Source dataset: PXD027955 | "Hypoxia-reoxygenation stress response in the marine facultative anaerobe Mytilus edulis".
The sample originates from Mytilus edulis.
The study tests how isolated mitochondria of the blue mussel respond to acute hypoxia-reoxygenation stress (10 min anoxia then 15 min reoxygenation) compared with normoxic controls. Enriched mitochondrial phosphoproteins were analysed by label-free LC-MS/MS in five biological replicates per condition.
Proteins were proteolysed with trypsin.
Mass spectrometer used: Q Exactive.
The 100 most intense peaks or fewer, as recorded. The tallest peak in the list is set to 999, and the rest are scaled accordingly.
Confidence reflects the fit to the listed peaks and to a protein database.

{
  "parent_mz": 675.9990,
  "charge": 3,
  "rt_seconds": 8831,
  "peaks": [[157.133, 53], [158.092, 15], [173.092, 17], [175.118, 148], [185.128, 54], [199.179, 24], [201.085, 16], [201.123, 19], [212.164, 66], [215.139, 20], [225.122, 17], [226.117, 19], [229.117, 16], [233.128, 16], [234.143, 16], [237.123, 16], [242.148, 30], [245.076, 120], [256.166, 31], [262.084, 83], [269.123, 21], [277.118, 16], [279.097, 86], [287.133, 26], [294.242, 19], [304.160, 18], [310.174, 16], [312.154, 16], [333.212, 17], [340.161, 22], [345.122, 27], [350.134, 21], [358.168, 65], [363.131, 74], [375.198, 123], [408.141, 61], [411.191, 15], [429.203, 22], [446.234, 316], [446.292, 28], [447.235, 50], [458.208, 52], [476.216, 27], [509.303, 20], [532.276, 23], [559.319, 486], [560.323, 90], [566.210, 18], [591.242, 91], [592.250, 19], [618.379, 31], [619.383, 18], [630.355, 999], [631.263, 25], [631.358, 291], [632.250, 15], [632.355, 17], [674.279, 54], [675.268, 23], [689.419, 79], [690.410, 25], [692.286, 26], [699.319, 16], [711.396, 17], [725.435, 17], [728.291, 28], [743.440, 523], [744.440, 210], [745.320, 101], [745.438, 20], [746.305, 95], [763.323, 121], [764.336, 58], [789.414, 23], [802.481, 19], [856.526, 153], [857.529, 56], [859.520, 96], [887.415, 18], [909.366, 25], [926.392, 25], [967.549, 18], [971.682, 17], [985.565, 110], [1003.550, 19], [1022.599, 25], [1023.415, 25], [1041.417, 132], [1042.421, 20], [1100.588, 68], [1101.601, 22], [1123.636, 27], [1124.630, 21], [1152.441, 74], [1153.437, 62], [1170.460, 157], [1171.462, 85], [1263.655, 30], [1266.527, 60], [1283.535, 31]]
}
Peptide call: M(ox)NTLDTAYDELIALAAER (99%)
PTMs: oxidation on M1; Monoisotopic mass: 2024.9725 Da; Error: +1.3 ppm; From protein: Spectrin beta chain (MEDL_33066, A0A8S3SNE2); Location: 565-582; Organism: Mytilus edulis; Neutral mass: 2024.975 Da
Marked peaks: 157.133 int. IA-CO, 158.092 y1-NH3, 173.092 int. TA, 175.118 y1, 185.128 int. IA, 201.085 int. AE, 201.123 int. LD-CO, 215.139 int. TL, 229.117 int. LD, 245.076 int. DE, 256.166 int. ALA, 262.084 b2, 279.097 int. YD, 287.133 y2-NH3, 304.160 y2, 345.122 b3-H2O, 350.134 int. AYD, 358.168 y3-NH3, 363.131 b3, 375.198 y3, 408.141 int. YDE, 429.203 y4-NH3, 446.234 y4, 447.235 y4 M+1, 458.208 b4-H2O, 476.216 b4, 559.319 y5, 560.323 y5 M+1, 591.242 b5, 592.250 b5 M+1, 630.355 y6, 631.358 y6 M+1, 674.279 b6-H2O, 692.286 b6, 725.435 y7-H2O, 743.440 y7, 744.440 y7 M+1, 745.320 b7-H2O, 745.438 y7 M+2, 746.305 b7-NH3, 763.323 b7, 856.526 y8, 857.529 y8 M+1, 909.366 b8-NH3, 926.392 b8, 967.549 y9-H2O, 985.565 y9, 1023.415 b9-H2O, 1041.417 b9, 1042.421 b9 M+1, 1100.588 y10, 1101.601 y10 M+1, 1152.441 b10-H2O, 1153.437 b10-H2O M+1, 1170.460 b10, 1171.462 b10 M+1, 1263.655 y11, 1266.527 b11-NH3, 1283.535 b11